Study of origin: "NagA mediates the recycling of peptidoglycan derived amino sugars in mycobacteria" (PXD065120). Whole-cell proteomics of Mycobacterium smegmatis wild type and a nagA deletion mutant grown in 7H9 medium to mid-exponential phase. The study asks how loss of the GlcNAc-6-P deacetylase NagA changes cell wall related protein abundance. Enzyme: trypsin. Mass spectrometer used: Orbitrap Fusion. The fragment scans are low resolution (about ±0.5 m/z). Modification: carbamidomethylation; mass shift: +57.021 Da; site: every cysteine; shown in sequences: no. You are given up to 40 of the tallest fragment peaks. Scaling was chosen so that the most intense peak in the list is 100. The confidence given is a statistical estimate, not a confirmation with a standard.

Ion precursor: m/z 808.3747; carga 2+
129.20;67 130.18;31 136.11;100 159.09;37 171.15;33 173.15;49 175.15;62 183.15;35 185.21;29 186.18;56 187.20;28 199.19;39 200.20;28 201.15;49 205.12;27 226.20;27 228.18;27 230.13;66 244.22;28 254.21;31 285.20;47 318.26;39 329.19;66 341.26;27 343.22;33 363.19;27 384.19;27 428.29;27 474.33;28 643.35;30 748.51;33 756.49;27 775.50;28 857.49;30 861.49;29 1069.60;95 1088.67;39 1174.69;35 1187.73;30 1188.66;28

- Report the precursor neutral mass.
  (m/z − 1.00728) × 2 = 1614.735 Da.

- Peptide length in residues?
  A total of 14 residues.

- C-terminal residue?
  That is arginine (R).

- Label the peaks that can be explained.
  Y immonium (136.11); y1 (175.15); b2 (205.12); b3 (318.26); y5 (643.35); y6 (756.49); y7 (857.49); y9 (1069.60)

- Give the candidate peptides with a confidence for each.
  M(ox)GLDNPDTLYFGTR (0.99)

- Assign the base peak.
  The peak at m/z 136.11 is assigned to Y immonium, which represents the immonium ion of tyrosine.

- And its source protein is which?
  DUF1214 domain-containing protein (MSMEG_5932, A0R4S0), residues 67 to 80.

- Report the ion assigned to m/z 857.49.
  m/z 857.49: y7, the last 7 residues (TLYFGTR), charge 1+.

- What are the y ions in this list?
  y1, y5, y6, y7 and y9.